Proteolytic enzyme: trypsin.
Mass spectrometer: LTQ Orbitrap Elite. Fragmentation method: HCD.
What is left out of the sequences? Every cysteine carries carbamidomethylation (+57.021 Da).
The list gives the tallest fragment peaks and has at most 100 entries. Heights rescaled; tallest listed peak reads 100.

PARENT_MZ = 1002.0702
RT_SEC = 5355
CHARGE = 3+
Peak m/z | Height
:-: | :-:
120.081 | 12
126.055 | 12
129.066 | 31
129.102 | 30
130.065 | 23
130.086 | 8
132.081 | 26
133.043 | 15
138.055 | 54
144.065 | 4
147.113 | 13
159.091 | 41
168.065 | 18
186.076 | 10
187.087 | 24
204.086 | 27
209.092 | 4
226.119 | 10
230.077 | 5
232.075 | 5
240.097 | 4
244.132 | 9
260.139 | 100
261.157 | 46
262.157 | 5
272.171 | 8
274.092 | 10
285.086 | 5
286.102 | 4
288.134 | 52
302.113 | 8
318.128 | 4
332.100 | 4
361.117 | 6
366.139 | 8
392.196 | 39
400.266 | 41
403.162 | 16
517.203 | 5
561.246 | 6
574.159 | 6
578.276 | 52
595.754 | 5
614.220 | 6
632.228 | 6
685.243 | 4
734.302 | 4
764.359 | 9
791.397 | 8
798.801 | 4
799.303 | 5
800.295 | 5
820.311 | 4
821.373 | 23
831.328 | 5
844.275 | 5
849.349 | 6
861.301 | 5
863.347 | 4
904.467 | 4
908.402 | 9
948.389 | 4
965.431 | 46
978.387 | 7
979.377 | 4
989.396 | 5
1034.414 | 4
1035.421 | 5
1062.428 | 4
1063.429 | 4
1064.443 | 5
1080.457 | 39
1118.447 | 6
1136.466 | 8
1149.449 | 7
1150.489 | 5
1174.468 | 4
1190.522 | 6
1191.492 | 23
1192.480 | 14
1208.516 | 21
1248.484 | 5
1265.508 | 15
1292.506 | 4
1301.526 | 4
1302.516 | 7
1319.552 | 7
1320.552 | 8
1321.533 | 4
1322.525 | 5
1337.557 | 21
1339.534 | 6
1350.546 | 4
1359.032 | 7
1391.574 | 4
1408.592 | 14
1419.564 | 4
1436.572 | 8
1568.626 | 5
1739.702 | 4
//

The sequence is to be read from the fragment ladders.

Precursor m/z 1002.0702, charge 3+, neutral mass 3003.189 Da.

y series, C-terminal residue first, counted from water plus a proton (19.018):
y1 147.113: +128.095 = K
y2 261.157: +114.044 = N
y3 392.196: +131.039 = M
y4 578.276: +186.080 = W
y5 764.359: +186.083 = W
y6 821.373: +57.014 = G
y7 908.402: +87.029 = S
y8 965.431: +57.029 = G
y9 1080.457: +115.026 = D
y10 1208.516: +128.059 = Q
y11 1337.557: +129.041 = E
y12 1408.592: +71.035 = A
y13 1568.626: +160.034 = C(+57.02)
y15 1739.702: +171.076 = a gap, perhaps G + N
Delta (MH+ - last y): 1264.49 = a stretch of undetermined residues

The b series goes from the N-terminus, and its starting value is a proton (1.007):
b2 288.134: +287.127 = a gap, perhaps M + R, or T + W
b3 403.162: +115.028 = D
b4 517.203: +114.041 = N
b5 632.228: +115.025 = D
b7 861.301: +229.073 = a gap, perhaps D + N
b8 989.396: +128.095 = K
b9 1136.466: +147.070 = F
b10 1265.508: +129.042 = E
b11 1322.525: +57.017 = G
b12 1436.572: +114.047 = N

What the steps support is (287.127 Da)DND(229.073 Da)KFEGNCAEQDGSGWWMNK; they leave the rest open.

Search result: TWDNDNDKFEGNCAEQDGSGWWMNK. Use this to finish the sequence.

287.127: TW, 287.127 by calculation
229.073: ND, 229.070 by calculation
Its calculated mass is 3003.182 Da, and the precursor gives 3003.189.

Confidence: high
Fragment ions: 120.081: immonium F | 129.102: y1-H2O+ | 130.086: y1-NH3+ | 133.043: immonium C(cam) | 147.113: y1+ | 159.091: immonium W | 230.077: int. DN | 232.075: int. CA | 244.132: y2-NH3+ | 260.139: a2+ | 261.157: y2+ | 288.134: b2+ | 302.113: int. WD | 318.128: int. WM | 332.100: int. GNC | 361.117: int. CAE | 392.196: y3+ | 403.162: b3+ | 517.203: b4+ | 561.246: y4-NH3+ | 578.276: y4+ | 595.754: y10-H2O++ | 614.220: b5-H2O+ | 632.228: b5+ | 764.359: y5+ | 798.801: b13++ | 799.303: b13++ iso1 | 821.373: y6+ | 844.275: b7-NH3+ | 861.301: b7+ | 908.402: y7+ | 965.431: y8+ | 989.396: b8+ | 1063.429: y9-NH3+ | 1080.457: y9+ | 1118.447: b9-H2O+ | 1136.466: b9+ | 1191.492: y10-NH3+ | 1208.516: y10+ | 1248.484: b10-NH3+ | 1265.508: b10+ | 1292.506: y22-H2O++ | 1301.526: y22++ | 1319.552: y11-H2O+ | 1320.552: y11-H2O+ iso1 | 1322.525: b11+ | 1337.557: y11+ | 1359.032: y23++ | 1391.574: y12-NH3+ | 1408.592: y12+ | 1436.572: b12+ | 1568.626: y13+ | 1739.702: y15+